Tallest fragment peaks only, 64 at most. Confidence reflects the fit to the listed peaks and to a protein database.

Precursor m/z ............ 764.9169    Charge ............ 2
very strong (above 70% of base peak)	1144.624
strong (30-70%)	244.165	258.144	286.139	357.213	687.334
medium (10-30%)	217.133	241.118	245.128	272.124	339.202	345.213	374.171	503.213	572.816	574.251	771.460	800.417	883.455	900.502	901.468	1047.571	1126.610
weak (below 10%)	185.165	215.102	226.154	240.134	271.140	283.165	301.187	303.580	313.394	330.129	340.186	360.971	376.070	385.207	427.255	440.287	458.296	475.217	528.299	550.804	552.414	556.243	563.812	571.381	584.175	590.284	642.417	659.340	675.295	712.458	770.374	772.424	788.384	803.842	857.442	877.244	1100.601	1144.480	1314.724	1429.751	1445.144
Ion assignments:
m/z 215.102: b2
m/z 217.133: int(PF-CO)
m/z 226.154: y2-H2O
m/z 244.165: y2
m/z 245.128: int(PF)
m/z 272.124: b3
m/z 286.139: int(N(+0.98)GL)
m/z 330.129: int(EEA)
m/z 345.213: y3
m/z 357.213: a4
m/z 374.171: int(PFE)
m/z 385.207: b4
m/z 427.255: int(EALL)
m/z 440.287: y4-H2O
m/z 458.296: y4
m/z 503.213: int(PFEE)
m/z 563.812: y10-H2O^2+
m/z 571.381: y5
m/z 572.816: y10^2+
m/z 574.251: int(PFEEA)
m/z 642.417: y6
m/z 687.334: int(PFEEAL)
m/z 771.460: y7
m/z 900.502: y8
m/z 1047.571: y9
m/z 1126.610: y10-H2O
m/z 1144.624: y10
m/z 1314.724: y12
m/z 1429.751: y13
Best hit: VN(+0.98)GLPFEEALLTPK
Conf.: 99%
Modifications: deamidation on N2; Matched intensity: 73%; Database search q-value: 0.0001; Taxon: Chlorobaculum tepidum; Precursor neutral mass: 1527.819 Da; Order not shown by the fragments: P13-K14

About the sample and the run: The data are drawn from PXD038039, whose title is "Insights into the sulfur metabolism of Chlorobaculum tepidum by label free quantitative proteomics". Taxonomy: Chlorobaculum tepidum TLS. Recorded for this sample: material: whole cell lysate; time: 40 hours post incubation. enzyme=trypsin. The fragments were produced by HCD.